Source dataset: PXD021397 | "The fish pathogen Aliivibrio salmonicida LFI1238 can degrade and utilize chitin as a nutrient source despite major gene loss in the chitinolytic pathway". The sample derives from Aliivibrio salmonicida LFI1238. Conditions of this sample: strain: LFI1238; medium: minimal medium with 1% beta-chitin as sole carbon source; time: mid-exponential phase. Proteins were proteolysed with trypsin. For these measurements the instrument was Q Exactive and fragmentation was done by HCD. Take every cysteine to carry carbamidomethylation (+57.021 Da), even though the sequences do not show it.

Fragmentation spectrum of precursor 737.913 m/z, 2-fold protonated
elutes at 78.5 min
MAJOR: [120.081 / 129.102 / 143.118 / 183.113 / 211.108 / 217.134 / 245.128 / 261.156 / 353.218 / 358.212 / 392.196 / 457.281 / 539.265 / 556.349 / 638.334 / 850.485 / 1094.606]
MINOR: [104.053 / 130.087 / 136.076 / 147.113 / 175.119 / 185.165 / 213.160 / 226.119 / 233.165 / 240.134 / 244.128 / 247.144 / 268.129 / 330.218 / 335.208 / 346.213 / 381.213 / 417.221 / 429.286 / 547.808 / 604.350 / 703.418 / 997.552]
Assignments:
- 147.113: y1
- 261.156: y2
- 392.196: y3
- 539.265: y4
- 638.334: y5
- 850.485: y7
- 997.552: y8
- 1094.606: y9
- 547.808: y9++
- 604.350: y10++
- 211.108: b2
- 268.129: b3
- 381.213: b4
- 129.102: y1-H2O
- 130.087: y1-NH3
- 244.128: y2-NH3
- 183.113: a2
- 240.134: a3
- 353.218: a4
- 346.213: internal-VVF
- 358.212: internal-IPF
- 457.281: internal-PFIV
- 556.349: internal-PFIVV
- 703.418: internal-PFIVVF
- 104.053: imm(M)
- 120.081: imm(F)
Suggested sequence: (-17.03)-QVGIPFIVVFMNK
Probability: 99%
PTMs: cyclisation to pyroglutamate on the N-terminus
Molecular formula: C72H111N15O16S
Calculated monoisotopic mass: 1473.8054 Da
Backbone bonds with an ion: 10 of 12
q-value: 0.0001
Observed mass: 1473.811 Da